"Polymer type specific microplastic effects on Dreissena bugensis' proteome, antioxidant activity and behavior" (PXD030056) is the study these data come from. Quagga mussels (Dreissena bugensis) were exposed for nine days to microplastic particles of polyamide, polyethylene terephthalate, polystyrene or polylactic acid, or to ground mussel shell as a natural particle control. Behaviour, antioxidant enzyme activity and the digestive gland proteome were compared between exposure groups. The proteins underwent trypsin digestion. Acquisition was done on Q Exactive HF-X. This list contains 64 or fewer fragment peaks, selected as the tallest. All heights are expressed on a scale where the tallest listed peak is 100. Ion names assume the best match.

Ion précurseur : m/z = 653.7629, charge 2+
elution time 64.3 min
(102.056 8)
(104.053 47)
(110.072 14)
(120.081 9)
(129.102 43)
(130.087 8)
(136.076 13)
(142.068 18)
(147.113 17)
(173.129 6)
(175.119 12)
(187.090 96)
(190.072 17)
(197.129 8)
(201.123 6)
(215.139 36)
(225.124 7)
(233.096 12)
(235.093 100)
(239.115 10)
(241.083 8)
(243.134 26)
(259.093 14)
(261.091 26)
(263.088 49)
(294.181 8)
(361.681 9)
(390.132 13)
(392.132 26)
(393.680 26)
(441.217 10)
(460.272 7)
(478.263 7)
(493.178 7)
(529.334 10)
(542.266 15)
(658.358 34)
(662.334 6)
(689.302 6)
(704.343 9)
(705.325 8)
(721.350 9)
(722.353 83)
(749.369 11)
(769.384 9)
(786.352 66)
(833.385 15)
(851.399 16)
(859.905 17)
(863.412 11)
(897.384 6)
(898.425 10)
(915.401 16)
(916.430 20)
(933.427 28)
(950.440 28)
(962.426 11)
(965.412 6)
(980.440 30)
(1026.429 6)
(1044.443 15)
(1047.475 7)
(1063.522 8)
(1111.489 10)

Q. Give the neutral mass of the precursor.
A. It comes to 1305.511 Da, via (m/z − 1.00728) × 2.

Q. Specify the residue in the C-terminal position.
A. K, that is, lysine.

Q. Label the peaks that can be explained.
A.
  102.056 imm E
  104.053 imm M
  120.081 imm F
  129.102 y(1)-H2O
  130.087 y(1)-NH3
  147.113 y(1)
  235.093 a(2)
  263.088 b(2)
  294.181 y(2)
  361.681 y(6)-CH4SO 2+
  390.132 internal MEE
  392.132 b(3)
  393.680 y(6) 2+
  441.217 y(3)
  478.263 y(4)-CH4SO
  493.178 internal PM[Oxidation]TM[Oxidation]
  542.266 y(4)
  689.302 y(5)
  722.353 y(6)-CH4SO
  786.352 y(6)
  851.399 y(7)-CH4SO
  897.384 y(7)-H2O
  915.401 y(7)
  980.440 y(8)-CH4SO
  1026.429 y(8)-H2O
  1044.443 y(8)
  1111.489 y(9)-CH4SO

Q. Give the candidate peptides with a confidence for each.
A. MMEEPM[Oxidation]TM[Oxidation]FK, very high

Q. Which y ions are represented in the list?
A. y1, y2, y3, y4, y5, y6, y7 and y8.

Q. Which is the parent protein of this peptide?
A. Uncharacterized protein (DPMN_097920, A0A9D4LBC7, Dreissena polymorpha), residues 54 to 63.

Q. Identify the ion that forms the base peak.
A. m/z 235.093 corresponds to a(2), i.e. the first 2 residues (MM), charge 1+, minus CO.